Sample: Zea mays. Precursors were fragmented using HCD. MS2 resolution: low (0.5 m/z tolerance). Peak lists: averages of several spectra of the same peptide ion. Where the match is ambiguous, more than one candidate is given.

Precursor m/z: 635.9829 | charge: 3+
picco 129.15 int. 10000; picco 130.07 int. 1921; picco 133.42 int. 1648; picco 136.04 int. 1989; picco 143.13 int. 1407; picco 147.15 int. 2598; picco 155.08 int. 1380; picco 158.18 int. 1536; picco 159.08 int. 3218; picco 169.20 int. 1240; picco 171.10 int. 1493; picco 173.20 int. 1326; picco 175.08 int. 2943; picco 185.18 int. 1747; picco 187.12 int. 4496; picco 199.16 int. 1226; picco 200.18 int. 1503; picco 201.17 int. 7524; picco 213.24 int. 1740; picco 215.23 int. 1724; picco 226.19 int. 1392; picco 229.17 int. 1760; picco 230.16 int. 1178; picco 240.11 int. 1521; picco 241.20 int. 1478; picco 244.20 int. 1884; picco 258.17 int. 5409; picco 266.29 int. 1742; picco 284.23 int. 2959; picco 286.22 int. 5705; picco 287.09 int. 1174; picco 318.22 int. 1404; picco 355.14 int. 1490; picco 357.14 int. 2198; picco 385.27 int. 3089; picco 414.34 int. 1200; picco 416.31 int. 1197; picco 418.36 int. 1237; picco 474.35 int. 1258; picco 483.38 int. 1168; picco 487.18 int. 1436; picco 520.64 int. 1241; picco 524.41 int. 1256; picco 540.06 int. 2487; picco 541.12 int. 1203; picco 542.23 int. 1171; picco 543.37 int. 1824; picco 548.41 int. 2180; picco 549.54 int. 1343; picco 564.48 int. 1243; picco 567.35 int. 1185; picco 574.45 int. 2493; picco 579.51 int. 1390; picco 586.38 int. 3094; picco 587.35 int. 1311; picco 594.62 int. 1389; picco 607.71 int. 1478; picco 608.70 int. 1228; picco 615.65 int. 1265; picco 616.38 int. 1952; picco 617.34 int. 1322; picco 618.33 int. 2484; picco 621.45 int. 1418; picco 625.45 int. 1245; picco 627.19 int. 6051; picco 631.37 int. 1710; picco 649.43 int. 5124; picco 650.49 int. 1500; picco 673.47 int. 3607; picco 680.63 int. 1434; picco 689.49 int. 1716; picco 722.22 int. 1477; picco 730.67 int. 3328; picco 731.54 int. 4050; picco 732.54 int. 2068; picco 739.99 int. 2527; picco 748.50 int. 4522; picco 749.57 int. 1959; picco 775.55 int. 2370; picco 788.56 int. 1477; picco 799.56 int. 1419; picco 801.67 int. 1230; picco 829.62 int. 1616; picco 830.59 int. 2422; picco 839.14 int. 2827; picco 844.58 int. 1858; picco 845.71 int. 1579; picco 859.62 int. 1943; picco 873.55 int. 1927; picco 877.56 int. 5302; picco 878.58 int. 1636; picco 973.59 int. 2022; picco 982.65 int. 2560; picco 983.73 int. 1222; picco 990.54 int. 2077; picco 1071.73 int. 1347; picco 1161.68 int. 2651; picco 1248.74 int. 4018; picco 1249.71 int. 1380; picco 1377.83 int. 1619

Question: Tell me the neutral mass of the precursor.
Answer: In daltons, 1904.927, from (m/z − 1.00728) × 3.

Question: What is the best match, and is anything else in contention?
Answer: VWAATESGNLEVTYTHK, confident, 99%

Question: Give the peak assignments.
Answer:
129.15	y1-H2O
286.22	b2
258.17	a2
877.56	y7
649.43	y5
748.50	y6
1248.74	y11
159.08	immonium W
385.27	y3
284.23	y2
1161.68	y10
147.15	y1
739.99	y13 2+
775.55	y14 2+
548.41	y4
990.54	y8
973.59	y8-NH3
136.04	immonium Y
749.57	y6 isotope
689.49	y12 2+
631.37	y5-H2O
878.58	y7 isotope
1377.83	y12
650.49	y5 isotope
1249.71	y11 isotope

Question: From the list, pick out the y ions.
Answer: y1, y2, y3, y4, y5, y6, y7, y8, y10, y11, y12, y13 and y14.